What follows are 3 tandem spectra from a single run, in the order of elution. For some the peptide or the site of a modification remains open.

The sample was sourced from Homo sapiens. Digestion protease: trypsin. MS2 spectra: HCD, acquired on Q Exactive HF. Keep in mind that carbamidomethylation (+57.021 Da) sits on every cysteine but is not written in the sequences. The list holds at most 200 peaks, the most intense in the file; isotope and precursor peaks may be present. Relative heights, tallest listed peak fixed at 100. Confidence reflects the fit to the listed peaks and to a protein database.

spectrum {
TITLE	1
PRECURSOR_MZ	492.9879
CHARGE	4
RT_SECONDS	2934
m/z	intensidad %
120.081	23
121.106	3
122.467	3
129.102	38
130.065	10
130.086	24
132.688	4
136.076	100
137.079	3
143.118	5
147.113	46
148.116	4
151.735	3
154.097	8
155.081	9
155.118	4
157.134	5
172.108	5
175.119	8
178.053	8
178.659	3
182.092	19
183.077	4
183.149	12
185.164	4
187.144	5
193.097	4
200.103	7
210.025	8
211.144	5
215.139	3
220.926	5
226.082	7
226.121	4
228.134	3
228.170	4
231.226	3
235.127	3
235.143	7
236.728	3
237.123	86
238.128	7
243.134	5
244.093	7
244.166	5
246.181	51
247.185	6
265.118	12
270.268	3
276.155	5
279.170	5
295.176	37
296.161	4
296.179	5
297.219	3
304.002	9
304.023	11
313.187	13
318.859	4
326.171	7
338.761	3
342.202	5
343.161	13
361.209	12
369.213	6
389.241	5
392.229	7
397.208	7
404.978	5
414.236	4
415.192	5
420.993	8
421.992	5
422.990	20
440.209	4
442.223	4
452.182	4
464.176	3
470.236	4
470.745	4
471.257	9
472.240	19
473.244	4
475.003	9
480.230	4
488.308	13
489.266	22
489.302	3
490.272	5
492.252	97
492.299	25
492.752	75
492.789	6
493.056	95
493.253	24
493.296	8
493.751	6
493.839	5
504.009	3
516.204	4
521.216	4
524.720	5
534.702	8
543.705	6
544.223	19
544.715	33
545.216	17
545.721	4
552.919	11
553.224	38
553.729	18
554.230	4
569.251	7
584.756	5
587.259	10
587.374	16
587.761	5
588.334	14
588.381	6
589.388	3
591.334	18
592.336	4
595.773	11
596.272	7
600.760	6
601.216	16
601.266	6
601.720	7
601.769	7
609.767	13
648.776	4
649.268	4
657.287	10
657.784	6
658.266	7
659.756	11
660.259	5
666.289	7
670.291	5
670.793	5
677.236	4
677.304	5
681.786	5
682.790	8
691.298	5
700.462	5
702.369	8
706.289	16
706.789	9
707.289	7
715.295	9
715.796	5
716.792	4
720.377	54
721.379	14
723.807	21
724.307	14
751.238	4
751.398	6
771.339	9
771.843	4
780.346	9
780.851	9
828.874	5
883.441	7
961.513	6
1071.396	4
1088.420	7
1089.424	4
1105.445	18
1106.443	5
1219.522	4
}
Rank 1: QAIPLDENEGIYVQDVK, carrying a calcium ion in place of two protons (+37.947 Da) at an undetermined site
Estimated confidence: 90%
From protein: Major vault protein (MVP, Q14764)
Fragment annotation:
129.102  y1-H2O
130.086  y1-NH3
136.076  imm. Y
137.079  imm. Y isotope
147.113  y1
148.116  y1 isotope
172.108  a2
182.092  b2-H2O
183.077  b2-NH3
200.103  b2
228.170  y2-H2O
246.181  y2
247.185  y2 isotope
295.176  b3-H2O
296.161  b3-NH3
296.179  b3-H2O isotope
313.187  b3
326.171  internal PLD
343.161  internal VQD
361.209  y3
392.229  b4-H2O
471.257  y4-H2O
472.240  y4-NH3
473.244  y4-NH3 isotope
489.266  y4
490.272  y4 isotope
588.334  y5
601.769  y10 2+
657.287  y11-H2O 2+
657.784  y11-H2O 2+ isotope
666.289  y11 2+
715.295  y12-NH3 2+
715.796  y12-NH3 2+ isotope
723.807  y12 2+
724.307  y12 2+ isotope
751.398  y6
771.339  y13-H2O 2+
771.843  y13-H2O 2+ isotope
780.346  y13 2+
780.851  y13 2+ isotope
828.874  y14 2+
1088.420  b10-NH3
1089.424  b10-NH3 isotope
1105.445  b10
1106.443  b10 isotope

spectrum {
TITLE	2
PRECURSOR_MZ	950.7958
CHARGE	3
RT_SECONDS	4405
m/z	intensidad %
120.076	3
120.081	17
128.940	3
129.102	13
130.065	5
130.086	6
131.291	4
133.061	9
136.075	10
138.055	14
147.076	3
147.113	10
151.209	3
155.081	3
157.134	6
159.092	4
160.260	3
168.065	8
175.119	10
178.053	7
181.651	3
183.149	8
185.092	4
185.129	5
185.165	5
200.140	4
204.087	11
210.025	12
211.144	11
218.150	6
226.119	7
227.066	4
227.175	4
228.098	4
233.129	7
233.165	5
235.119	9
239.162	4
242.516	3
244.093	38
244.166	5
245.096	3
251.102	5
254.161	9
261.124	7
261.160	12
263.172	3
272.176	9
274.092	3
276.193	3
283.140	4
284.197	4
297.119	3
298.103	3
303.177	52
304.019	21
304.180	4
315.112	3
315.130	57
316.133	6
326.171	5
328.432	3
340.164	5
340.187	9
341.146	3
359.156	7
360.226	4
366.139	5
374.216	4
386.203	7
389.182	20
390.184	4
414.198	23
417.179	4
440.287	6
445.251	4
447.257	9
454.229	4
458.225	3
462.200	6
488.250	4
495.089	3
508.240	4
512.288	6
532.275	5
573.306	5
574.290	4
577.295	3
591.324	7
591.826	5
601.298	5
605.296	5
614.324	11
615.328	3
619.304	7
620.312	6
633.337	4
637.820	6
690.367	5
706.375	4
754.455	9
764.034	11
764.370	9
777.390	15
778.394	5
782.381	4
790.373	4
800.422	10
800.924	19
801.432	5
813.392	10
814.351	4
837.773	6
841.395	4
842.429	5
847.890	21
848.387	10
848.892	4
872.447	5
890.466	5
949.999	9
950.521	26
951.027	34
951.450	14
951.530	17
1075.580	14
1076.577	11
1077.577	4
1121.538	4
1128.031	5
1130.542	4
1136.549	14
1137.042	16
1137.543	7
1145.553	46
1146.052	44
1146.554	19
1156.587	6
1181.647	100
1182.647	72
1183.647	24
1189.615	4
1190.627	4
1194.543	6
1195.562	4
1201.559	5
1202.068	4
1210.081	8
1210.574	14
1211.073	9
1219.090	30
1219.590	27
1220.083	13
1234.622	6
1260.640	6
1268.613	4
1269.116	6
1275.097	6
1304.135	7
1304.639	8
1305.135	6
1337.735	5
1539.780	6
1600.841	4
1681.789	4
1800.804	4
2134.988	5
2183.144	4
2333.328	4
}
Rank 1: DQAVFPQNGLVVSSVDVQSVEPVDQR with a potassium ion in place of a proton (+37.956 Da) (unlocalised)
Estimated confidence: 40%
Fragment annotation:
120.081  imm. F
175.119  y1
227.066  b2-NH3
244.093  b2
245.096  b2 isotope
297.119  b3-H2O
298.103  b3-NH3
303.177  y2
304.180  y2 isotope
315.130  b3
316.133  b3 isotope
326.171  internal VEP
340.164  internal PQN
386.203  a4
414.198  b4
614.324  y5
615.328  y5 isotope
841.395  y15 2+
842.429  y7
1136.549  y21-H2O 2+
1137.042  y21-H2O 2+ isotope
1137.543  y21-H2O 2+ 2nd isotope
1145.553  y21 2+
1146.052  y21 2+ isotope
1146.554  y21 2+ 2nd isotope
1156.587  y10
1210.081  y22-H2O 2+
1210.574  y22-NH3 2+
1211.073  y22-NH3 2+ isotope
1219.090  y22 2+
1219.590  y22 2+ isotope
1220.083  y22 2+ 2nd isotope
1304.135  y24 2+
1304.639  y24 2+ isotope
1305.135  y24 2+ 2nd isotope
1681.789  y15

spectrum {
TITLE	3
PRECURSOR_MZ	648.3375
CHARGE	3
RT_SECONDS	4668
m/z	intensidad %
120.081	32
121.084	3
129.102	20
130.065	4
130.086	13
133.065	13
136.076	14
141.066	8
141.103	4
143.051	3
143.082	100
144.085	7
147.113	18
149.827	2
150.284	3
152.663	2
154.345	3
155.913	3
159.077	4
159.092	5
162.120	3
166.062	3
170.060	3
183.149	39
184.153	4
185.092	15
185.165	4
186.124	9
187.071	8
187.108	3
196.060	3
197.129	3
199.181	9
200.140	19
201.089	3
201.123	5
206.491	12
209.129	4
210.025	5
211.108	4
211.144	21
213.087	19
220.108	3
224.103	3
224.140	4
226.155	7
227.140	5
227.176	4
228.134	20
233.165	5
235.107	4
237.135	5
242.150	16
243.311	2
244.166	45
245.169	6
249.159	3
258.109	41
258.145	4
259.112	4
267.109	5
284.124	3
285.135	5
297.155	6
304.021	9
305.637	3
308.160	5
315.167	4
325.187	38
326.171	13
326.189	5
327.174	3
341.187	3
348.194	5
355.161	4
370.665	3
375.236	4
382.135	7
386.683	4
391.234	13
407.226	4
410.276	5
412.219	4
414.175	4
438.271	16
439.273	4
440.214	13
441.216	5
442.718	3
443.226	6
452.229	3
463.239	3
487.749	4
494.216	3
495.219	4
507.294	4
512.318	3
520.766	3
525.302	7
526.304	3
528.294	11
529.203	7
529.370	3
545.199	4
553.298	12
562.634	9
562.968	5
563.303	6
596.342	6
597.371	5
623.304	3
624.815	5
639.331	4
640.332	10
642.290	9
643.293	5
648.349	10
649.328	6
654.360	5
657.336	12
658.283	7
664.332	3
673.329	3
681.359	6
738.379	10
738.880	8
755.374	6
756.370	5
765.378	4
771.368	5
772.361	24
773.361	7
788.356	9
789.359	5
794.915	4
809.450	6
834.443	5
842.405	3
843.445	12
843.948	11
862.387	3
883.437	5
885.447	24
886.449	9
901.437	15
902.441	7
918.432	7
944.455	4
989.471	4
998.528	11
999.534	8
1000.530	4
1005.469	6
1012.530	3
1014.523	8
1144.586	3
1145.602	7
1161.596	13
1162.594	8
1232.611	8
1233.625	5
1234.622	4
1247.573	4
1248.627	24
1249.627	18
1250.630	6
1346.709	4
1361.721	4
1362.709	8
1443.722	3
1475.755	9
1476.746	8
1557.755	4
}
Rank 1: none found